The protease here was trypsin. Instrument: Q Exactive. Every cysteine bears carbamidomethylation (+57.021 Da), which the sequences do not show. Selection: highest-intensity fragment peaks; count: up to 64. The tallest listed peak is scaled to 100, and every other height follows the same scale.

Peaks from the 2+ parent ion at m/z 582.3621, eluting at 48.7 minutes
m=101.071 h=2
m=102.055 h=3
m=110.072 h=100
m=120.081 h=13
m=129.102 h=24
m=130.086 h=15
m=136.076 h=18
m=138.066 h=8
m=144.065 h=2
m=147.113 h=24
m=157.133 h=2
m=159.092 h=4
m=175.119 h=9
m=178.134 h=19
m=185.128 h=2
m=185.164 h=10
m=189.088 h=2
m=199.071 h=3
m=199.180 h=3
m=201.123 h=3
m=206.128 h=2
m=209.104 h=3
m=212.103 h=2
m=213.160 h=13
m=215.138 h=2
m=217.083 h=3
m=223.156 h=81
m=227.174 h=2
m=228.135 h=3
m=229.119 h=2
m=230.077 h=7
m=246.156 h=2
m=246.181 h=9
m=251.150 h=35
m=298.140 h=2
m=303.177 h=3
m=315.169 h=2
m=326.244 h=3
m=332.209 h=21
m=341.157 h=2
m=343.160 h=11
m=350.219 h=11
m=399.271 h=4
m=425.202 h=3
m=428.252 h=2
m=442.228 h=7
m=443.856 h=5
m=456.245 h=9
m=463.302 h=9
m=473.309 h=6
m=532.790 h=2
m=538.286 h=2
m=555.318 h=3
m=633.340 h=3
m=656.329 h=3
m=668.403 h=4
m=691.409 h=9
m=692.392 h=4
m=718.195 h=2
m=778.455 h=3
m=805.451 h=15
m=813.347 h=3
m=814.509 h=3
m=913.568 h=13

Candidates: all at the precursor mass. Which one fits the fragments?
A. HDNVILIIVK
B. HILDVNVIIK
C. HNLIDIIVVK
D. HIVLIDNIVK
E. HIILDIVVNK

HIVLIDNIVK, choice D.

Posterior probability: 0.99
Fragment annotation: immonium H = 110.072, y1-H2O = 129.102, y1-NH3 = 130.086, y1 = 147.113, int(IV-CO) = 185.164, int(LI-CO) = 199.180, int(ID-CO) = 201.123, int(IV) = 213.160, a2 = 223.156, int(LI) = 227.174, int(NI) = 228.135, int(ID) = 229.119, int(DN) = 230.077, y2 = 246.181, b2 = 251.150, int(IVL) = 326.244, b3-H2O = 332.209, int(IDN) = 343.160, b3 = 350.219, int(DNIV) = 442.228, int(LIDN) = 456.245, b4 = 463.302, y4 = 473.309, b6 = 691.409, b7 = 805.451, y7 = 814.509, y8 = 913.568